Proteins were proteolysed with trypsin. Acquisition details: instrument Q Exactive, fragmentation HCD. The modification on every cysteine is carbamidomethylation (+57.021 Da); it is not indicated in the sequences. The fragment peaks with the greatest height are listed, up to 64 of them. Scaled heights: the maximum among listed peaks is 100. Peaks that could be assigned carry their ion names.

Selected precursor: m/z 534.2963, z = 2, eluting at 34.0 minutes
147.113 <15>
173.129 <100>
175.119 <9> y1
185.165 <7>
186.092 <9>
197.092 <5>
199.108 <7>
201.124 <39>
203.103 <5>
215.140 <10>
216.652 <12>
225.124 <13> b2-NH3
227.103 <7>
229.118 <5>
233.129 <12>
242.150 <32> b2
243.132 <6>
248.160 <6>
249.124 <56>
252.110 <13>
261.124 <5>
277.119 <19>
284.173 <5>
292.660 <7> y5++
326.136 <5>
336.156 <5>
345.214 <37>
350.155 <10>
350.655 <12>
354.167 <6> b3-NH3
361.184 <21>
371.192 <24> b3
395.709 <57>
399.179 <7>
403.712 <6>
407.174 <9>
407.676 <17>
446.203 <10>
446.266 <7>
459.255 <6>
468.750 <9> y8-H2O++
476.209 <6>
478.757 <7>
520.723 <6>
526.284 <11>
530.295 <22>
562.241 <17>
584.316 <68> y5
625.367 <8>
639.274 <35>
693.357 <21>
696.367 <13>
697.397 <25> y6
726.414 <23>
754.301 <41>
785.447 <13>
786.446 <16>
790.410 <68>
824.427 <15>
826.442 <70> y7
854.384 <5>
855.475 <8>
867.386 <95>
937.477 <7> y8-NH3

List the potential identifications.
LQELPQSPR [secure, 99%]

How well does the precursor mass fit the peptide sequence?
Expected m/z 534.2958; deviation +0.9 ppm.

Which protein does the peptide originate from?
Ubiquitin carboxyl-terminal hydrolase MINDY-1 (MINDY1, Q2KJ22), residues 97 to 105.